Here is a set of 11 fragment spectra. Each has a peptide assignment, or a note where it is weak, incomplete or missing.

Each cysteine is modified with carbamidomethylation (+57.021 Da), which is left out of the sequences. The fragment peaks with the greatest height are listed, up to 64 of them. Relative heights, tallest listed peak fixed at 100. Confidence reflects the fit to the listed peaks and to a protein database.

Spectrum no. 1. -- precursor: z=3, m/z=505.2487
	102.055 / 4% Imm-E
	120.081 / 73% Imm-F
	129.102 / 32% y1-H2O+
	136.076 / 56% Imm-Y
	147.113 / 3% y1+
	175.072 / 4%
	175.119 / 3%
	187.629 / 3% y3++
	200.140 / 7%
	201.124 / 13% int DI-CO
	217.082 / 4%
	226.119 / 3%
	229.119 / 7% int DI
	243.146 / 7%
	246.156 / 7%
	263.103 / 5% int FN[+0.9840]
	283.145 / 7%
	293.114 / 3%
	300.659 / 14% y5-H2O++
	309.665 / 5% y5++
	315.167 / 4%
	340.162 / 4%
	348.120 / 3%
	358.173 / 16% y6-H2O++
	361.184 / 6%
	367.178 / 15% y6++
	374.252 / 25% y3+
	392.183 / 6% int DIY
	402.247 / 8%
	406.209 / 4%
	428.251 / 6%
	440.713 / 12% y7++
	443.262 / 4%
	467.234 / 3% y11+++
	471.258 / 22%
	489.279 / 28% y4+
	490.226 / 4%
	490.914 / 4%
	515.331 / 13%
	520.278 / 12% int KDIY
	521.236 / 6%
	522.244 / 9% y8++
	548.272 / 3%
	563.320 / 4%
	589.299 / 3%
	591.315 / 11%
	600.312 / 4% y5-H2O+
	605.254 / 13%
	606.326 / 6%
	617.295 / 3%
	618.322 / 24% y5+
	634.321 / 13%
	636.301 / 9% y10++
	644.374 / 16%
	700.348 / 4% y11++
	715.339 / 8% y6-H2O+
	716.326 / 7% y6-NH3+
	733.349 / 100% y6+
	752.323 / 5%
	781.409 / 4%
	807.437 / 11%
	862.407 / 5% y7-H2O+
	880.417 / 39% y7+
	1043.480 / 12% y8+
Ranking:
* [+42.0106]-AKDIYFN[+0.9840]EDARK via the M+1 peak [confident, 99%]
Molecular formula: C67H101N17O23 | Matched intensity: 71% | Order not shown by the fragments: D3-I4, A10-R11

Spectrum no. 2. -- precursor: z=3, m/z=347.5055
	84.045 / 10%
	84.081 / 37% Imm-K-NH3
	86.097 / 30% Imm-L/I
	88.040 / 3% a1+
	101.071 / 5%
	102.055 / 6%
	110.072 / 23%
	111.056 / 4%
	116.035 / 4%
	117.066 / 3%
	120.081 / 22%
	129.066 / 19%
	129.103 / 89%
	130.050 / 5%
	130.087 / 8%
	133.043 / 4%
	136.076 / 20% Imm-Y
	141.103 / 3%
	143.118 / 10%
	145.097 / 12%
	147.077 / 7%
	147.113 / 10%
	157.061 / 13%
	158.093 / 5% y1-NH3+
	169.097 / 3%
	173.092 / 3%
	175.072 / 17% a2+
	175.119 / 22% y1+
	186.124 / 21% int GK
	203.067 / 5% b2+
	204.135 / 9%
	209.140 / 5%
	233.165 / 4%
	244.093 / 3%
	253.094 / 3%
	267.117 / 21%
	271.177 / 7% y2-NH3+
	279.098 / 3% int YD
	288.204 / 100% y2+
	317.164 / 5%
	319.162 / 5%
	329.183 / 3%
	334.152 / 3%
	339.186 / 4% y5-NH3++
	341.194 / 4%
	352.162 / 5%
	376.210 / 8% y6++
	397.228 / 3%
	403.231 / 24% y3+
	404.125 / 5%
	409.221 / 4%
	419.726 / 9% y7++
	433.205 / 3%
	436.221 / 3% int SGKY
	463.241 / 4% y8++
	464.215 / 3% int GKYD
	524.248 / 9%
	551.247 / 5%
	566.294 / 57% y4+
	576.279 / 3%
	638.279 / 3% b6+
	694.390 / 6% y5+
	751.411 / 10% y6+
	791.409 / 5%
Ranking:
* N[+0.9840]SSGKYDLR [confident, 99%]
Molecular formula: C43H69N13O17 | Error: +1.2 ppm | Matched intensity: 52% | Order not shown by the fragments: none

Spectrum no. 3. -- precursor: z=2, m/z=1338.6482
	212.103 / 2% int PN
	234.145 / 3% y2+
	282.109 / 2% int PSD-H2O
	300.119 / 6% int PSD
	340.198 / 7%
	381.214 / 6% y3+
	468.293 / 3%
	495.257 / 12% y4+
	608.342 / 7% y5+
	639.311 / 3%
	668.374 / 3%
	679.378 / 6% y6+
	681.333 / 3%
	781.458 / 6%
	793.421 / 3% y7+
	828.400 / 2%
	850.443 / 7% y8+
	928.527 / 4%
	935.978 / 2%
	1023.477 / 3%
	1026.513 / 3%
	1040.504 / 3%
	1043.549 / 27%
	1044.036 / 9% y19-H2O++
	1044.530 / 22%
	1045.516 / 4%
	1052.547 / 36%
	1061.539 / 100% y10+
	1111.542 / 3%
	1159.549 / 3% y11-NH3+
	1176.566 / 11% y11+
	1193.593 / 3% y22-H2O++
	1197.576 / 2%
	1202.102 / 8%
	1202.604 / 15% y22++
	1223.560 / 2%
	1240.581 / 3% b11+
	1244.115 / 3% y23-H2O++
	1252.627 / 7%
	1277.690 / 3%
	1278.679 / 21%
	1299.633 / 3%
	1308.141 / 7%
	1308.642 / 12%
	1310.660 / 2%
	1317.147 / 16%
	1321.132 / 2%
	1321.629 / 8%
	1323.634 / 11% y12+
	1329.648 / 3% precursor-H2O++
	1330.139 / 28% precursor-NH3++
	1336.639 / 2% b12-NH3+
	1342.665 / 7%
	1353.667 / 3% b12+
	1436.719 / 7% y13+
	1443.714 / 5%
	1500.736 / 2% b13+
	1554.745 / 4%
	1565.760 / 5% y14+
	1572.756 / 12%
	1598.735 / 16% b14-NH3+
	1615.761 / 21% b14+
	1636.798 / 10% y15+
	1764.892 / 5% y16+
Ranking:
* [+42.0106]-ETPSDPN[+0.9840]KKAEIFDPNGNALNFSK [confident, 99%]
Molecular formula: C117H178N30O42 | Error: +3.9 ppm | Matched intensity: 55% | Order not shown by the fragments: E1-T2, P3-K8, P15-N16, S23-K24

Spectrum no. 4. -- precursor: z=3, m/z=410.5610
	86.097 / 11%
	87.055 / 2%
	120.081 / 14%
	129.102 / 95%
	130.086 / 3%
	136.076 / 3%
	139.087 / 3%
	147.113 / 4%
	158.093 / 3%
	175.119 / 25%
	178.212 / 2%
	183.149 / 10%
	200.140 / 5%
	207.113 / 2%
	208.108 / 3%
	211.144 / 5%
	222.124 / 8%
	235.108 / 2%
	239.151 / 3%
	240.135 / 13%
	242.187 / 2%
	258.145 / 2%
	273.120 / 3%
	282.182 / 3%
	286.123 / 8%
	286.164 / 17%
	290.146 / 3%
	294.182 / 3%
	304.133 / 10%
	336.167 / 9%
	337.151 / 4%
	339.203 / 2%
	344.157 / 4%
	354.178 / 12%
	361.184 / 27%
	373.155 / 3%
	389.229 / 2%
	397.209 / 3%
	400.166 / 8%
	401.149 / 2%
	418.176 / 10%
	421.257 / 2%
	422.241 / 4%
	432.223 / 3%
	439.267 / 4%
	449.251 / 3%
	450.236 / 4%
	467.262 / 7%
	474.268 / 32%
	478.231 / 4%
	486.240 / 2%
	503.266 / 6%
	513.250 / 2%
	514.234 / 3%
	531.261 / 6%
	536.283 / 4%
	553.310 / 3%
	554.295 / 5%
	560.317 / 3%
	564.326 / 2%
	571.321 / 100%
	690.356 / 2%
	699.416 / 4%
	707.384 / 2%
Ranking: unidentified

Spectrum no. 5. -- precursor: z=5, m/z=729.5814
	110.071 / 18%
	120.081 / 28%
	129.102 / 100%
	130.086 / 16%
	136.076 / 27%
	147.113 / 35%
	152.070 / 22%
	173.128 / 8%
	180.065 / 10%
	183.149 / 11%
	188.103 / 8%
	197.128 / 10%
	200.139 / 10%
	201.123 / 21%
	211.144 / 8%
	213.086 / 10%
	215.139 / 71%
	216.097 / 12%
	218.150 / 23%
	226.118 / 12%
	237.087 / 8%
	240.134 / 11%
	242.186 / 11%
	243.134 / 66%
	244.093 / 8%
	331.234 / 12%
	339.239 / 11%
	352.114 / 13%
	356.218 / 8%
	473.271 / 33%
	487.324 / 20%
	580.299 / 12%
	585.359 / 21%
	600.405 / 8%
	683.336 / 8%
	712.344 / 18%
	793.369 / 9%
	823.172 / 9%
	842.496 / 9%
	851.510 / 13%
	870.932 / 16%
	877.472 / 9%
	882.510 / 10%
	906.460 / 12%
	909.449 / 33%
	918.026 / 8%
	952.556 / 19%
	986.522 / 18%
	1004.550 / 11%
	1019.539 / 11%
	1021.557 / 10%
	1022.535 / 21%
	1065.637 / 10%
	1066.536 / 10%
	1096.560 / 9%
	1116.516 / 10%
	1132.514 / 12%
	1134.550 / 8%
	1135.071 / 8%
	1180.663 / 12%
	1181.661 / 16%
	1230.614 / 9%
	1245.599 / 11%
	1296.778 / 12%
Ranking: no peptide assigned

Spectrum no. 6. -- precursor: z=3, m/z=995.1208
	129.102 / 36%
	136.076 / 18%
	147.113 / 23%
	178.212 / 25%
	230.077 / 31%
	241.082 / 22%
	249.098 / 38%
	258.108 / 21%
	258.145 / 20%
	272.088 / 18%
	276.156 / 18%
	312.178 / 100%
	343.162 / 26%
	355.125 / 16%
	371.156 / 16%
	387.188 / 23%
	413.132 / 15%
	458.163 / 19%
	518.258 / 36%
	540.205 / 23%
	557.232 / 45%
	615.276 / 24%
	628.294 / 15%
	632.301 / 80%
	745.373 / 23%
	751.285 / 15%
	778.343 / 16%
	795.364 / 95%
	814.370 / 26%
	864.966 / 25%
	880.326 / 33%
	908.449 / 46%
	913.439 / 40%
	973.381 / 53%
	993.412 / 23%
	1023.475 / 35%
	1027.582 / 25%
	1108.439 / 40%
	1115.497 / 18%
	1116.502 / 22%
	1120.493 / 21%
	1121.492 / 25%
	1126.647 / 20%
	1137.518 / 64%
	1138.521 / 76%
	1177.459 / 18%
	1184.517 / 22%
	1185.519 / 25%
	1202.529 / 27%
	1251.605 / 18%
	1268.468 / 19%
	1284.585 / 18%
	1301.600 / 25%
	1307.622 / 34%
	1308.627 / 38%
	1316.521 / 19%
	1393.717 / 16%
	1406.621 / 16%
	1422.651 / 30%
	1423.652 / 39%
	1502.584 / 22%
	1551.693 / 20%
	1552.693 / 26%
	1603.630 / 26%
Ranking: none found

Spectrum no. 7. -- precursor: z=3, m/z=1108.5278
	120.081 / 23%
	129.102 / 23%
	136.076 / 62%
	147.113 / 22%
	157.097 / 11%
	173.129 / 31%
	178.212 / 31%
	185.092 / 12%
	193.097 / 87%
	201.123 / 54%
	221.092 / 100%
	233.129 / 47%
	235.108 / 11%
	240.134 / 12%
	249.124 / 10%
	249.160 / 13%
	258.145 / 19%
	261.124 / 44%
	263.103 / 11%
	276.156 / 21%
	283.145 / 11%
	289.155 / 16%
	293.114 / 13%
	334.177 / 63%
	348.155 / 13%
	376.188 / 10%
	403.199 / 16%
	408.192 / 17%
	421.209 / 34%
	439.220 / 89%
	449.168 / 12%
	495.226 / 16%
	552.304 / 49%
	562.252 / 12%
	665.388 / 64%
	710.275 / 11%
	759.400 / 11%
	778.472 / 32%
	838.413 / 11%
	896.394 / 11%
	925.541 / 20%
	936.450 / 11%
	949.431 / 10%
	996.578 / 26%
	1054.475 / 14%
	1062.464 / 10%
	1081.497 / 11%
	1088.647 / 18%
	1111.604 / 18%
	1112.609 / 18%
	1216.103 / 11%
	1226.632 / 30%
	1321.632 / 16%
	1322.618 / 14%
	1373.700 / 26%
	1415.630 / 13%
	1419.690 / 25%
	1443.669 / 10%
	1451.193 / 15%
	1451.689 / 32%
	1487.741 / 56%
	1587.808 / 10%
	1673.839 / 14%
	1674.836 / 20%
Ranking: no peptide assigned

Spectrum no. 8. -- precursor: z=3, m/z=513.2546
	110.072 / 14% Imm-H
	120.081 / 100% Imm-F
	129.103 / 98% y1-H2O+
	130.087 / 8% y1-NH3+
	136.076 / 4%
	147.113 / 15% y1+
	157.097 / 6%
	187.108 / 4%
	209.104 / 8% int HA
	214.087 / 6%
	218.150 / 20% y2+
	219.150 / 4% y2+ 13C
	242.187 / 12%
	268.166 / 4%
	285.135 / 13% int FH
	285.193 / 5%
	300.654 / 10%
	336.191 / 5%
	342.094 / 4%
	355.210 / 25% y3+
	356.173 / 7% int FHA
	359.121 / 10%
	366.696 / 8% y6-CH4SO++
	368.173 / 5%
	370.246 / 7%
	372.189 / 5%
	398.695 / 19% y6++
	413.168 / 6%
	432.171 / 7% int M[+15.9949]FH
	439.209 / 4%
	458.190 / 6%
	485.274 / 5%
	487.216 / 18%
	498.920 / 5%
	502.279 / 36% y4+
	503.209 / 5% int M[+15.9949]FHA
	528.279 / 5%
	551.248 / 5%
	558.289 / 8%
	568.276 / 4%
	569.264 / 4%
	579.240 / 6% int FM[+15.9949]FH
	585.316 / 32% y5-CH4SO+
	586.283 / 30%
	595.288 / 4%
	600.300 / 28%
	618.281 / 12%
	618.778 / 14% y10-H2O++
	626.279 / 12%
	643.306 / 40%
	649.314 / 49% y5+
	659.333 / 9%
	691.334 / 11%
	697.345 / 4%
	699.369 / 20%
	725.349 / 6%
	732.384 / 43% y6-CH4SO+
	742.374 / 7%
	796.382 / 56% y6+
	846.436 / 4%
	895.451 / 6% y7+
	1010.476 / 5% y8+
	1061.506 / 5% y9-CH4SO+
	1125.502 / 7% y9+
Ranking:
* [+42.0106]-LKQ[+0.9840]DDVFM[+15.9949]FHAK [possible, 50%]
* [+42.0106]-LKQDDVFM[+15.9949]FHAK via the M+1 peak [possible, 40%]

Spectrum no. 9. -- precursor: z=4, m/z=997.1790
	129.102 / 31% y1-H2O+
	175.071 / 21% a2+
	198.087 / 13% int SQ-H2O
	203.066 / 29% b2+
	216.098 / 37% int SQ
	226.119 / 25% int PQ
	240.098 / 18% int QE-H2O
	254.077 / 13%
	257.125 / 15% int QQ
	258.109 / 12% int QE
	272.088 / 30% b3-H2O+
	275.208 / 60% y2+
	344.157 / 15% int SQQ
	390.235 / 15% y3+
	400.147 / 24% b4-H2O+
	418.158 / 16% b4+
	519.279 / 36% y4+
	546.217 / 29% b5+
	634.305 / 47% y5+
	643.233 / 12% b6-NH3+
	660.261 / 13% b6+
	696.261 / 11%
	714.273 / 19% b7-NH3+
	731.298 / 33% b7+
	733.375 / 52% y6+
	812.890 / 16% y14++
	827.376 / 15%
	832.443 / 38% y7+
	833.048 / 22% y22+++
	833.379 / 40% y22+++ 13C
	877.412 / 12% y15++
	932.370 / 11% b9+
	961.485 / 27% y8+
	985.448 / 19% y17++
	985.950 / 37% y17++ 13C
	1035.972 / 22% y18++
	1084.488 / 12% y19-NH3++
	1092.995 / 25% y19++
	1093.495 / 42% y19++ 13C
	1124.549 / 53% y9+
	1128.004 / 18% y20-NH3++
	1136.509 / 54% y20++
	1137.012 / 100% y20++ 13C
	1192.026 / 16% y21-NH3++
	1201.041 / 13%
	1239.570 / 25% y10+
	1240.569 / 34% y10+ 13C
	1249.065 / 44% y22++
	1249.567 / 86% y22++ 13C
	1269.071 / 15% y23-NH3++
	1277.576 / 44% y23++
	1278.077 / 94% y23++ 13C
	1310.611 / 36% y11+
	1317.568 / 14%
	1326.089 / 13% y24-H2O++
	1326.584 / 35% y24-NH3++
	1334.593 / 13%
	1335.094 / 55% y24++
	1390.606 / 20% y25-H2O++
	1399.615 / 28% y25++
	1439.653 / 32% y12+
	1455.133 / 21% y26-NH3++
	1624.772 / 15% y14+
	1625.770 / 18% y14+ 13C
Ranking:
* DSSQQNANSQQEN[+0.9840]GPQSNTSEEGKEADYEVVDEDKK [likely, 70%]
* DSSQQNANSQQENGPQSN[+0.9840]TSEEGKEADYEVVDEDKK [unlikely, 20%]

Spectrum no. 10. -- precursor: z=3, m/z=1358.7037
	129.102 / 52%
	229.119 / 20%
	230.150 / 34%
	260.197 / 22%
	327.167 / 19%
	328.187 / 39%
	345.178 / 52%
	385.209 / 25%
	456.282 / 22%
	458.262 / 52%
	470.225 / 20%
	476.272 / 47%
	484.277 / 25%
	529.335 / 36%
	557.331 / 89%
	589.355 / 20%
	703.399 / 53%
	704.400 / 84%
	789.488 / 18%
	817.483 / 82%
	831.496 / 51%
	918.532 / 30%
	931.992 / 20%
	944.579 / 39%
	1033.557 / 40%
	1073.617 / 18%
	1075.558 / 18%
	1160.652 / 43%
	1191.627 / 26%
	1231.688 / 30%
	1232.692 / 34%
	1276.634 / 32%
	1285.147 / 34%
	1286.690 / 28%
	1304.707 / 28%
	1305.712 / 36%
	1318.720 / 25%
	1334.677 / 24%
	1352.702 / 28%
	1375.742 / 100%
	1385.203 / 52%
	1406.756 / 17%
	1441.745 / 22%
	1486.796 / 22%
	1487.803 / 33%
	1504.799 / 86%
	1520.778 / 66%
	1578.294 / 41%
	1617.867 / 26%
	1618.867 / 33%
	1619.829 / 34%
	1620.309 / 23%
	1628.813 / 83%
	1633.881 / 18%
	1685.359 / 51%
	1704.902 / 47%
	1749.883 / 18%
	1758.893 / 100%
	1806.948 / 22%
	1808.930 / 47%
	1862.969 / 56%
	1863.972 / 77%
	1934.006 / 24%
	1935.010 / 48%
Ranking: no confident match

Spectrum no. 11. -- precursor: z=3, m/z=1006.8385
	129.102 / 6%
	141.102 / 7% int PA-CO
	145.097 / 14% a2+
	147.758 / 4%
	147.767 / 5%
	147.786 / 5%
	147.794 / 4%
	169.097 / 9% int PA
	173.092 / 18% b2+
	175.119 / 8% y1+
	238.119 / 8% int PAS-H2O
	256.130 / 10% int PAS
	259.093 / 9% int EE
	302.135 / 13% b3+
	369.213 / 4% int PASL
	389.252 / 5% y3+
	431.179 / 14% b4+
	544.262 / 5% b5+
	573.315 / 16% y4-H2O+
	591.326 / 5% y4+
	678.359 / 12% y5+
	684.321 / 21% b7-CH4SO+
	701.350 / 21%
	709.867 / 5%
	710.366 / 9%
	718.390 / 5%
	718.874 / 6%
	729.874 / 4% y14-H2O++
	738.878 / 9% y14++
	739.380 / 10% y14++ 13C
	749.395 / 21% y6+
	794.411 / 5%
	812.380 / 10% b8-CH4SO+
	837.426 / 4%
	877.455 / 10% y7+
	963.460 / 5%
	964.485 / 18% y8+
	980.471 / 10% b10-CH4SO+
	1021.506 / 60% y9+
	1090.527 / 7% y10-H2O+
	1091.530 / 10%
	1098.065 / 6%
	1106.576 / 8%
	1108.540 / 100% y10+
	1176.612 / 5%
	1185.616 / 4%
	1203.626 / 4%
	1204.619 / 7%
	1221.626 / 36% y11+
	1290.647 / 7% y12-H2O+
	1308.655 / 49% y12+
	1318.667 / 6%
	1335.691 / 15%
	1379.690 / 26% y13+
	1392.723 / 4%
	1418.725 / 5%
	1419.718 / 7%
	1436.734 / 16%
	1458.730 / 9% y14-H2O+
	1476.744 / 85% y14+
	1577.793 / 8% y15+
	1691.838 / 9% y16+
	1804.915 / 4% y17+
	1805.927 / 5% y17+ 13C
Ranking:
* TAEELGM[+15.9949]QPAK[+42.0106]INTPASLSGSQASW[+15.9949]TLR [probable, 95%]
Molecular formula: C128H208N36O46S | Error: +5.7 ppm | Matched intensity: 79% | Order not shown by the fragments: T1-A2, G6-K11, T26-L27

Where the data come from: The specimen is from Borreliella burgdorferi. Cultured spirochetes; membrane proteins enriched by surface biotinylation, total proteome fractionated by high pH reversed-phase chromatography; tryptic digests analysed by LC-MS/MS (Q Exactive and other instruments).